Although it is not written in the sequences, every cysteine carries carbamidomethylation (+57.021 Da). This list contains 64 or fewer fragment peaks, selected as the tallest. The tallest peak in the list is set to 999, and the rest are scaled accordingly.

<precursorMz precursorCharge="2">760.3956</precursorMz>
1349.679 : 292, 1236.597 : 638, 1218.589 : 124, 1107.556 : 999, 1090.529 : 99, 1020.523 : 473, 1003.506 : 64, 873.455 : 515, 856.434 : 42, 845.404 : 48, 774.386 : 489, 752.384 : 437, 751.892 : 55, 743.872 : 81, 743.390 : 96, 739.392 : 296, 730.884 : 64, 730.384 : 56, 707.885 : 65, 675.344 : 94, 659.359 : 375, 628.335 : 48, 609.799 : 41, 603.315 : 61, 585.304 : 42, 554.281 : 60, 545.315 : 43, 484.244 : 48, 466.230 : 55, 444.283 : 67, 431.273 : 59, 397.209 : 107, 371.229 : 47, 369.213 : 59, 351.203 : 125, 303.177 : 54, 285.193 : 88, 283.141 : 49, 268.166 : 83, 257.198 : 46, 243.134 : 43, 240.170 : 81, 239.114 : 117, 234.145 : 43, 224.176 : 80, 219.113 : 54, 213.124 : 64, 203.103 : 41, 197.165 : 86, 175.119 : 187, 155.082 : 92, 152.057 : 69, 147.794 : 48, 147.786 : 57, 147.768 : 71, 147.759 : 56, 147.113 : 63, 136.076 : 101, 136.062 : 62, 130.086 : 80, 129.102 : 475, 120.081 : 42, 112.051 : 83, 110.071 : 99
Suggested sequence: (ac)-KLESFVDNNKQR - 0.99
Error: -1.6 ppm; Backbone bonds with an ion: 11 of 11; Residues whose order the peaks leave open: none
Marked peaks:
- y1, 175.119
- y2, 303.177
- y3, 431.273
- y4, 545.315
- y5, 659.359
- y6, 774.386
- y7, 873.455
- y8, 1020.523
- y9, 1107.556
- y9(2+), 554.281
- y10, 1236.597
- y11, 1349.679
- y11(2+), 675.344
- y7-NH3, 856.434
- y9-NH3, 1090.529
- y10-H2O, 1218.589
- y10-H2O(2+), 609.799
- int(LE), 243.134
- immonium F, 120.081

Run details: Species: Borreliella burgdorferi. Experimental condition: run type: fraction series; strain: B31-5A4; extract: total proteome, high pH reversed-phase fractionation; fraction: fraction 2.